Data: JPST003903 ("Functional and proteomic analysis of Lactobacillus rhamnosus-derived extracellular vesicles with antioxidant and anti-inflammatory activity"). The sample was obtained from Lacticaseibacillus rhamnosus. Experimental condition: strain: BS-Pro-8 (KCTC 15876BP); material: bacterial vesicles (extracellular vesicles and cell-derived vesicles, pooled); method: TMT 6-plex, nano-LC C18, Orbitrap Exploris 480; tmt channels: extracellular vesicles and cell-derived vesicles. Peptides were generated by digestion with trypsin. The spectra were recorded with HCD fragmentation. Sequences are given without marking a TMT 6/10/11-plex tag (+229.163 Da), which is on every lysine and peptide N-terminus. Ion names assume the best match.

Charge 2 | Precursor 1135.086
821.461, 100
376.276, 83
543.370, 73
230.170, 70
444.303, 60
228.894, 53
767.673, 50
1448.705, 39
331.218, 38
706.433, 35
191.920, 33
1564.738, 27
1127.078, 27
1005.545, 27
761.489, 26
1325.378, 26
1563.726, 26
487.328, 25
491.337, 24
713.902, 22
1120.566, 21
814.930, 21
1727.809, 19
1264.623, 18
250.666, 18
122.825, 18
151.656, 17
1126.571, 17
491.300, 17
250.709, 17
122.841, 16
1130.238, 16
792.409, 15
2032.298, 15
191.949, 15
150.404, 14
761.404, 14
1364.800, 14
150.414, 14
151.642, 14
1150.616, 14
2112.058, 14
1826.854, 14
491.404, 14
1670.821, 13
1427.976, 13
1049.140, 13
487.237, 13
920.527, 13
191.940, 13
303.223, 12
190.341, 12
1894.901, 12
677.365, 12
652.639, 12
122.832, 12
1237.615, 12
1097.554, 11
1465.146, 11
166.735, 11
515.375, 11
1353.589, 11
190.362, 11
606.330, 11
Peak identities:
376.276  y1 +K
491.300  y2 +D
606.330  y3 +D
677.365  y4 +A
1005.545  y7 +TLN
1120.566  y8 +D
1448.705  y11 +VND
1563.726  y12 +N(deam)
331.218  b1 +T
444.303  b2 +I
543.370  b3 +V
706.433  b4 +Y
821.461  b5 +N(deam)
920.527  b6 +V
1264.623  b9 +NDD
303.223  a1
515.375  a3
1126.571  precursor-NH3^2+
230.170  intact tag
1127.078  precursor-NH3^2+ M+1
1564.738  y12 M+1
Suggested sequence: TIVYN(deam)VNDDTLNADDK
P(correct): 0.99
Not ruled out: n/a
Mods: deamidation on N5
Elemental formula: C92[13C]8H159N21[15N]2O36
Share of listed intensity explained: 50%
Protein: Glyceraldehyde-3-phosphate dehydrogenase (gap, A0A0E3CRJ7)
Species: Lacticaseibacillus rhamnosus